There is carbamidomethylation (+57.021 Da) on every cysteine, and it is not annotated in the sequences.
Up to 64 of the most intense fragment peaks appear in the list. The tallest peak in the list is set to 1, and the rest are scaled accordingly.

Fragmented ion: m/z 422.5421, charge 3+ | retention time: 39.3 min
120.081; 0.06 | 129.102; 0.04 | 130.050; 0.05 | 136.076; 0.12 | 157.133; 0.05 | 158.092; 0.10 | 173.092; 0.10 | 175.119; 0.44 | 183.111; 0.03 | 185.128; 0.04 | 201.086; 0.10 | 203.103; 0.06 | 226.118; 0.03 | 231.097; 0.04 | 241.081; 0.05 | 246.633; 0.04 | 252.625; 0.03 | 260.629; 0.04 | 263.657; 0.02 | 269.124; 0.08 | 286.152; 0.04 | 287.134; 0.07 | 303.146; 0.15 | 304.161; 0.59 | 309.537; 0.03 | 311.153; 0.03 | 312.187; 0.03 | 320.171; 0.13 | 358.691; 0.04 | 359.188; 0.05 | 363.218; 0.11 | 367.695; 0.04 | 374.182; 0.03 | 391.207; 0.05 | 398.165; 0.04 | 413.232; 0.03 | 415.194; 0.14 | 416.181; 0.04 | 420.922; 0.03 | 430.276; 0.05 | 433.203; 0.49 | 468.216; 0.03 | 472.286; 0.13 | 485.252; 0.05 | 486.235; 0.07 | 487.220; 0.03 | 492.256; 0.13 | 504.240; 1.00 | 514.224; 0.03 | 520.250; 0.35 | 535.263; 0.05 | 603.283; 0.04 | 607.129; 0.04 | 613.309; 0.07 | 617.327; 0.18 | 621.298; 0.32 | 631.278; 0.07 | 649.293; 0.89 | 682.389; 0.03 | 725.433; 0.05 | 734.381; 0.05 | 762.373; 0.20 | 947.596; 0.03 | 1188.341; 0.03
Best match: Q[Deamidated]REASFIEER
Est. probability: 80%
Close rivals: QR[Deamidated]EASFIEER (15%)
Same sequence; the site is what is uncertain.
Protein: Coiled-coil domain-containing protein 183 (CCDC183, Q5T5S1)
Residues: 227-236
Precursor neutral mass: 1264.604 Da
Fragment matches for the first candidate: {"y2": 304.161, "y3": 433.203, "y1": 175.119, "y6-H2O": 762.373, "b3": 415.194, "y1-NH3": 158.092, "b2-NH3": 269.124, "b4": 486.235, "b5 2+": 287.134, "immonium F": 120.081, "b2": 286.152, "b3-NH3": 398.165, "y3-NH3": 416.181, "b4-H2O": 468.216}

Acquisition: Origin (species): Homo sapiens. Sample conditions: strain: HEK 293 Jump In T-REx; material: cells; genotype: overexpression of strep-HA-tagged SLC15A3; treatment: doxycycline induction; dose: 1 µg/mL doxycycline; time: 24 h induction; medium: high-glucose DMEM with 10% FBS; extract: StrepTactin affinity purification. Digestion of the proteins employed trypsin. Run on Q Exactive, fragmented with HCD.